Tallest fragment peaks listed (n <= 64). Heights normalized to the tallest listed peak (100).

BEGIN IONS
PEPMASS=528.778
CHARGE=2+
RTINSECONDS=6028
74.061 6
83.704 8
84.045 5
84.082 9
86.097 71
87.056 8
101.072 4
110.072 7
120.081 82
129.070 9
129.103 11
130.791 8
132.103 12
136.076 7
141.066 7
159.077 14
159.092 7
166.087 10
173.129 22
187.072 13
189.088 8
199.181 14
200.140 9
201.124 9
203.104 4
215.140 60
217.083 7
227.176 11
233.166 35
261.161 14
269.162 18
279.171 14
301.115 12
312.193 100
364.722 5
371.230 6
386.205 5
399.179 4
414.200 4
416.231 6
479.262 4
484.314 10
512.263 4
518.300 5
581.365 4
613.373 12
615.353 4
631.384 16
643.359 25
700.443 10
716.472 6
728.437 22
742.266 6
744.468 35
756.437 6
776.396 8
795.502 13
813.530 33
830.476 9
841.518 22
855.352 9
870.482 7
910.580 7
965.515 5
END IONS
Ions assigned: immonium E-H2O (84.05), immonium L/I (86.10), immonium N (87.06), immonium H (110.07), immonium F (120.08), y1 (132.10), a2 (159.08), b2 (187.07), y2 (269.16), b3 (301.12), a4 (386.21), int(NFH) (399.18), b4 (414.20), y3 (416.23), y4-H2O (512.26), y5 (643.36), y6 (756.44), y7 (870.48)
Sequence: GENLINFHI 99%
Modifications: none
Theoretical neutral mass: 1055.5400 Da
Intensity explained: 32%
Cleavages seen: 6 of 8
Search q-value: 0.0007
Source protein: Carnitine O-palmitoyltransferase 1, liver isoform (CPT1A, P50416)
Observed mass: 1055.541 Da
Order not fixed by the main ion series: G1-E2, I5-N6
Likely also present: FLEKLLPPV, charge 2, m/z 528.33; its peaks: y2 (215.14), b2 (261.16), y3 (312.19), b4 (518.30), b5 (631.38), b6 (744.47), y7 (795.50), b7 (841.52)

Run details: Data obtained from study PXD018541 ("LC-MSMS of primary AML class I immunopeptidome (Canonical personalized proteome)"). Material from Homo sapiens was analysed. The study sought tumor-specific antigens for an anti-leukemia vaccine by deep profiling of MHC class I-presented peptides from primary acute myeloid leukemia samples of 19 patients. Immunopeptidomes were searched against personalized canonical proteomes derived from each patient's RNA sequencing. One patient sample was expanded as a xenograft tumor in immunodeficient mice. Take into account that no protease digestion was applied to these peptides. The mass spectrometer used for acquisition was Q Exactive HF.